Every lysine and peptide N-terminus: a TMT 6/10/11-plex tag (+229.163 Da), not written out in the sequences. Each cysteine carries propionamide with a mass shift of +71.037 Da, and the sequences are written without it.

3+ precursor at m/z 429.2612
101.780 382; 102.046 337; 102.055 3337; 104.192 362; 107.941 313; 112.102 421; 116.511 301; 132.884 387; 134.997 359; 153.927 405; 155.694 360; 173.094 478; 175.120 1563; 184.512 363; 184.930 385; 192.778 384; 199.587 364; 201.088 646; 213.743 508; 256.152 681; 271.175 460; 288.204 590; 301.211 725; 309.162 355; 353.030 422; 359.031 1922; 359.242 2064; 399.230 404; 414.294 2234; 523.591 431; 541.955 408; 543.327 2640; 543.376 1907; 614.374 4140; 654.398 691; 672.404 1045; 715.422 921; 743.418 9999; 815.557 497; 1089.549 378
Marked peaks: y1+ +R 175.120; y2+ +L 288.204; y3+ +A 359.242; y6+ +ELA 672.404; b1+ +A 301.211; b2+ +L 414.294; b4+ +EA 614.374; b5+ +E 743.418; y2-NH3+ 271.175; y6-H2O+ 654.398; a5+ 715.422; internal EA-CO 173.094; internal EA 201.088; E immonium 102.055
Rank 1: ALEAELAALR (99%)
PTMs: only the fixed ones
Molecular formula: C54[13C]4H101N14[15N]O17
Calculated mass: 1284.7604 Da
Protein match: Alpha-internexin (Ina, P46660)
Protein positions: 121-130
Taxon: Mus musculus
Neutral mass: 1284.762 Da
Order taken from the database: E3-A4, L6-A7

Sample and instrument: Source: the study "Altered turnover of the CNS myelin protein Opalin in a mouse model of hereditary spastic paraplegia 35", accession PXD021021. Sample origin: Mus musculus. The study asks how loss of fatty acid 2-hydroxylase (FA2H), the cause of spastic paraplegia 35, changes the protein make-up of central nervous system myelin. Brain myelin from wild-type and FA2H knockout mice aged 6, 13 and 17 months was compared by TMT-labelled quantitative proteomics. Experimental condition: material: brain myelin; mixed conditions: wild type and FA2H knockout at 6, 13 and 17 months. Digestion of the proteins employed trypsin. Instrument used: LTQ Orbitrap Velos. Charge deconvolution was applied to those fragments whose charge was readable.